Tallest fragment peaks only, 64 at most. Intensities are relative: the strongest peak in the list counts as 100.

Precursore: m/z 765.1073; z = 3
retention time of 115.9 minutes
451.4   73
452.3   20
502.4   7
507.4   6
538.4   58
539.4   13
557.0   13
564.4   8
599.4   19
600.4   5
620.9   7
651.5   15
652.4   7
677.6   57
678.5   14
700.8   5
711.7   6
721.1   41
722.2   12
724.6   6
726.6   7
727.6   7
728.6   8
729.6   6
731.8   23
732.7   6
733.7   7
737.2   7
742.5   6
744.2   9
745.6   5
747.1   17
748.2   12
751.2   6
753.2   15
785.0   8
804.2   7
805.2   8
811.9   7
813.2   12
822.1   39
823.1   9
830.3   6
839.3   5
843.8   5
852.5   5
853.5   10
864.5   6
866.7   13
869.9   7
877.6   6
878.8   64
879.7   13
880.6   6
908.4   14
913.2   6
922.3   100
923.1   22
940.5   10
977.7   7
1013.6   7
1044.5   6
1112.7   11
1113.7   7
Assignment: [TMTpro]-FFPFGLVQLSSDLSK[TMTpro] - almost certain
Modifications: a TMTpro tag on the N-terminus and a TMTpro tag on K15 | Molecular formula: C97[13C]14H171N19[15N]4O28 | Calculated mass: 2292.3015 Da | Bond coverage: 9 of 14 | Protein's organism: Homo sapiens | Precursor neutral mass: 2292.300 Da | Order not shown by the fragments: F1-F2, P3-L6, S11-D12
Peak identities:
mz,ion
451.4,y1
538.4,y2
539.4,y2 iso1
557.0,b7^2+
599.4,b2
600.4,b2 iso1
620.9,b8^2+
651.5,y3
652.4,y3 iso1
677.6,b9^2+
721.1,b10^2+
813.2,b12-H2O^2+
822.1,b12^2+
853.5,y5
878.8,b13^2+
922.3,b14^2+
940.5,y6
1013.6,b6
1112.7,b7
1113.7,b7 iso1

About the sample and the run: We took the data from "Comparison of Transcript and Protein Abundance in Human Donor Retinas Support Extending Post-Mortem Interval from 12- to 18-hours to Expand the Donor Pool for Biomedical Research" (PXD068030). Material from Homo sapiens was analysed. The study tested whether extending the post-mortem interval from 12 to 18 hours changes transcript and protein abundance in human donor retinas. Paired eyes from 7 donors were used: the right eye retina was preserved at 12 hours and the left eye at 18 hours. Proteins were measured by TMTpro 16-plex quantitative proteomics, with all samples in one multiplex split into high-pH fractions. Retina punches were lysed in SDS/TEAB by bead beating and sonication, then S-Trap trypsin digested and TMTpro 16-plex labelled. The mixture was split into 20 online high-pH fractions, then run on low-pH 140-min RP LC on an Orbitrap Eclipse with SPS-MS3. Conditions of this sample: material: retina (macular punch inferior to fovea); mixed in multiplex: post-mortem interval 12 h and 18 h, 7 donors; fraction: high pH fraction 50% acetonitrile. Cleaved with trypsin. Instrument: Orbitrap Eclipse; fragmentation: CID. MS2 resolution: low (0.5 m/z tolerance).